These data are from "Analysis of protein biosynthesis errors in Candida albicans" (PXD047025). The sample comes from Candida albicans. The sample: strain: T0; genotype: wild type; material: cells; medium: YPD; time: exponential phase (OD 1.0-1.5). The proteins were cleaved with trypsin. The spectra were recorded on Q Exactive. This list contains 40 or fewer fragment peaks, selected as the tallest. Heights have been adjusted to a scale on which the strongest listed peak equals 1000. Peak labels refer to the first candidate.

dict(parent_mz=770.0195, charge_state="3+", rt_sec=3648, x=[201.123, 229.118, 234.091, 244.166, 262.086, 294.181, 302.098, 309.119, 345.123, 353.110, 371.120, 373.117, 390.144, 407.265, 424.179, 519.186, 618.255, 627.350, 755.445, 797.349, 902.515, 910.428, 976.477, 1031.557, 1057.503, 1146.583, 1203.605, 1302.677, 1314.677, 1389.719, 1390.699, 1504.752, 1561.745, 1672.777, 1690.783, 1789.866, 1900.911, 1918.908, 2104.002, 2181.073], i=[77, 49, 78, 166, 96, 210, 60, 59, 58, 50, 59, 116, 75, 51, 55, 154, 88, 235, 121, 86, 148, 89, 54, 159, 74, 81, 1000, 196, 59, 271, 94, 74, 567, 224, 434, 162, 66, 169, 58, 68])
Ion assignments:
201.123 int(EV-CO)
229.118 int(EV)
234.091 a2
262.086 b2
294.181 y2
302.098 int(EGD)
373.117 b3-NH3
390.144 b3
407.265 y3
519.186 b4
618.255 b5
627.350 y5
755.445 y6
902.515 y7
1031.557 y8
1146.583 y9
1203.605 y10
1302.677 y11
1561.745 y14
1672.777 y15-H2O
1690.783 y15
1789.866 y16
1900.911 y17-H2O
1918.908 y17
2104.002 y19
Assignment: (+57.02)-M(+15.99)GQEVEGDSVGDEFKGYIFK
Chance of being right: 0.90
Modifications: carbamidomethylation on the N-terminus and oxidation on M1
Molecular formula: C101H150N24O36S
Precursor error: +0.1 ppm
Matched intensity: 78%
Backbone bonds with an ion: 15 of 19
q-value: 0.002
Stretches of unproven order: G7-S9, G16-Y17, F19-K20